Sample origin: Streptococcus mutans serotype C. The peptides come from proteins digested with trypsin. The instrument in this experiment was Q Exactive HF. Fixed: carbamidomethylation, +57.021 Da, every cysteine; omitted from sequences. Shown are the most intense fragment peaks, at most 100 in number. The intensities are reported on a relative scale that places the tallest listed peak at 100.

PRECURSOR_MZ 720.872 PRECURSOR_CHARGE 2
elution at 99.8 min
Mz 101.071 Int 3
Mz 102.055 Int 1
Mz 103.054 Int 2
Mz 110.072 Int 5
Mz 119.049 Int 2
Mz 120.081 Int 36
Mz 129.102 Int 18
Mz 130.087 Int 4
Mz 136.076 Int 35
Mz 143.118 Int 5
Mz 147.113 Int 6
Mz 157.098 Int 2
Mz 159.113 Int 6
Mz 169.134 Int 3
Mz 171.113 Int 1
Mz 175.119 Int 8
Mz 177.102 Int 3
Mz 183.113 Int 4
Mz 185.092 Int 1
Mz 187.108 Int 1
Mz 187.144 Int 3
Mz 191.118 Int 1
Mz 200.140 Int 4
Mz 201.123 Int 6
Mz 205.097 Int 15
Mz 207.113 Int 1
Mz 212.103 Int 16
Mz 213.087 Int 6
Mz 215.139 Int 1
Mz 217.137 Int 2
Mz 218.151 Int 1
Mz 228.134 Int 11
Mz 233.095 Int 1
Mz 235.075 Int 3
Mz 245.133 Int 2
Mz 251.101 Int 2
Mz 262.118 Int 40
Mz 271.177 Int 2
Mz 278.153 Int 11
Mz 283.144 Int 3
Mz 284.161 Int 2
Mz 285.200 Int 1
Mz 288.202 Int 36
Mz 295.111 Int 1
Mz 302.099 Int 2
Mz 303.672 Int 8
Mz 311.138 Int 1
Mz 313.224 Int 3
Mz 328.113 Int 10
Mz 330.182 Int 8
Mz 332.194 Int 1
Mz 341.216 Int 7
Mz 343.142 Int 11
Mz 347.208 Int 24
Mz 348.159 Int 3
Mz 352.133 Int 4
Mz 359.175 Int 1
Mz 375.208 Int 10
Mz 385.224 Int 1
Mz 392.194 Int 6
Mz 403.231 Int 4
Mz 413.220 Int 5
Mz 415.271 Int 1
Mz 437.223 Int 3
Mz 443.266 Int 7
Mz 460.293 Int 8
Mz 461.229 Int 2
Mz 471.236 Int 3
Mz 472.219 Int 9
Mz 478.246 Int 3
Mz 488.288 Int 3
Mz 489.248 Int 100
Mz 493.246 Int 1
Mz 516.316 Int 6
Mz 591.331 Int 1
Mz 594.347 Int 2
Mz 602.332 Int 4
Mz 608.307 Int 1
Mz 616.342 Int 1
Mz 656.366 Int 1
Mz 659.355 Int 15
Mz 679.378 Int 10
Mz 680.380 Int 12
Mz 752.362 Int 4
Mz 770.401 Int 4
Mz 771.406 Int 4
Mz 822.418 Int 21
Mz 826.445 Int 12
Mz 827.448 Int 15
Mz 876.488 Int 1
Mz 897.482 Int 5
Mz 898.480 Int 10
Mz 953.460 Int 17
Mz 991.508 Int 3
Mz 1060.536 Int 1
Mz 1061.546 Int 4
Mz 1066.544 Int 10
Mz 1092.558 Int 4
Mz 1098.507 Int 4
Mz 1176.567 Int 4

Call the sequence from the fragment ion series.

Precursor neutral mass is 1439.729 Da (m/z 720.872, charge state 2+).

From a start of water plus a proton (19.018), the y ions read from the C-terminal end:
y1 147.113: +128.095 = K
y2 278.153: +131.040 = M
y3 392.194: +114.041 = N
y4 489.248: +97.054 = P
y5 602.332: +113.084 = L/I
y6 659.355: +57.023 = G
y7 822.418: +163.063 = Y
y8 953.460: +131.042 = M
y9 1066.544: +113.084 = L/I
Remaining mass between the last y ion and MH+: 374.19 = a stretch of undetermined residues

Stepping through the b ions from the N-terminus, beginning from a proton (1.007):
b2 205.097: +204.090 = a gap that fits F + G (order open)
b3 262.118: +57.021 = G
b4 375.208: +113.090 = L/I
b5 488.288: +113.080 = L/I

These steps get as far as {204.090}GLLMYGLPNMK, leaving the gaps open. L = Leu or Ile.

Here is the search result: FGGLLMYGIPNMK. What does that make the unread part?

The gap of 204.090 is FG, calculated 204.090.
Total: 1439.731 Da calculated, 1439.729 Da from the precursor.

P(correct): 99%
Assigned peaks: y4 at 489.248; b3 at 262.118; immonium F at 120.081; immonium Y at 136.076; a4 at 347.208; y7 at 822.418; y1-H2O at 129.102; y8 at 953.460; int PN at 212.103; y6 at 659.355; b2 at 205.097; y2 at 278.153; int PNM at 343.142; int GGL at 228.134; b4 at 375.208; y9 at 1066.544; y4-NH3 at 472.219; y6 2+ at 330.182; a5 at 460.293; int GGLL at 341.216; y1 at 147.113; y3 at 392.194; int GL-CO at 143.118; y5 at 602.332; int MYG at 352.133; y1-NH3 at 130.087; y4-H2O at 471.236; b5 at 488.288; a2 at 177.102; int LM-CO at 217.137; int LM at 245.133; int MY at 295.111; int GL at 171.113